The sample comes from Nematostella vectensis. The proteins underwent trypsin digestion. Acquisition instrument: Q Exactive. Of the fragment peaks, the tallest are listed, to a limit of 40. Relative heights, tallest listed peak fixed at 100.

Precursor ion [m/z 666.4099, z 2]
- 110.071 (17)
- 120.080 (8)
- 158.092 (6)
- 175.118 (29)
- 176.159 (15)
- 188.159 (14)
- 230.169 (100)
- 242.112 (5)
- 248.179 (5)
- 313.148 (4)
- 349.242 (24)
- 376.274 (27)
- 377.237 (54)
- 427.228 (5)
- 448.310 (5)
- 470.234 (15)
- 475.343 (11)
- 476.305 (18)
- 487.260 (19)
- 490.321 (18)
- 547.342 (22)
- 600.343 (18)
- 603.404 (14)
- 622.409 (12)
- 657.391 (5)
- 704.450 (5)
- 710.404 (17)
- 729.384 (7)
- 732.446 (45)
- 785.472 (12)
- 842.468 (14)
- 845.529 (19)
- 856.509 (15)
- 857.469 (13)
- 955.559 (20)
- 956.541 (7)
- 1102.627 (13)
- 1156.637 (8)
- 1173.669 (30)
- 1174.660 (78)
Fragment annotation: y1 = 376.274; y2 = 475.343; y3 = 622.409; y4 = 785.472; y5 = 856.509; b1 = 377.237; b2 = 476.305; b3 = 547.342; b4 = 710.404; b5 = 857.469; b6 = 956.541; a1 = 349.242; a2 = 448.310; immonium F = 120.080; whole tag = 230.169
Leading candidate: [+229.1629]-FVAYFVK[+229.1629]
Confidence in the match: very strong, 99%
Mods: a TMT 6/10/11-plex tag on the N-terminus and a TMT 6/10/11-plex tag on K7
Monoisotopic mass: 1330.8055 Da
Mass error: -0.2 ppm
Backbone bonds with an ion: 6 of 6
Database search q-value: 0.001
Source protein: Rieske domain-containing protein (NEMVEDRAFT_v1g86396, A7RMA2)
Taxon: Nematostella vectensis